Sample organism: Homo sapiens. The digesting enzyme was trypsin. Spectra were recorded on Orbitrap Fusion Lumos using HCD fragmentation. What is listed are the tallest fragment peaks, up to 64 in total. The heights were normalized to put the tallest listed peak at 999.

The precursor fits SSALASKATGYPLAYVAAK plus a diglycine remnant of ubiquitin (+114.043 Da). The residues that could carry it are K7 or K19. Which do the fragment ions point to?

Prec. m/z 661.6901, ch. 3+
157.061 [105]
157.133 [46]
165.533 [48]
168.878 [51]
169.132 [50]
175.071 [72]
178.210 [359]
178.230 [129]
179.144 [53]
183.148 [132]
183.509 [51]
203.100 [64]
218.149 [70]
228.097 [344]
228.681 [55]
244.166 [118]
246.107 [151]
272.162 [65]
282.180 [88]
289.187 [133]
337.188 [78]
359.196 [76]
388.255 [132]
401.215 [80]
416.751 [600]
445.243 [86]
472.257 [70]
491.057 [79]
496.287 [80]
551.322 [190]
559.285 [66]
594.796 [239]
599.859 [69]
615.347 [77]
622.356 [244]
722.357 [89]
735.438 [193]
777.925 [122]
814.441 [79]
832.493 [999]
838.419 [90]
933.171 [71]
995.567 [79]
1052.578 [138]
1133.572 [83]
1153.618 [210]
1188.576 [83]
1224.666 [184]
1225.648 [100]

Checked against y8(2+) at 416.751, y6 at 622.356 and y8 at 832.493: K7 fits, no fit for K19. site: K7 | peptide: SSALASK(gg)ATGYPLAYVAAK.

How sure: confident
Annotated peaks: y8 = 832.493, y8(2+) = 416.751, b3-18 = 228.097, y6 = 622.356, y11 = 1153.618, y7 = 735.438, y5 = 551.322, y12 = 1224.666, b3 = 246.107, y10 = 1052.578, y3 = 289.187, y4 = 388.255, b2-18 = 157.061, internal PLA = 282.180, internal YPLA = 445.243, b11-18 = 1133.572, internal ASK(gg) = 401.215, y9 = 995.567, internal PLAYVA = 615.347, b4 = 359.196, b2 = 175.071, y2 = 218.149, y3-17 = 272.162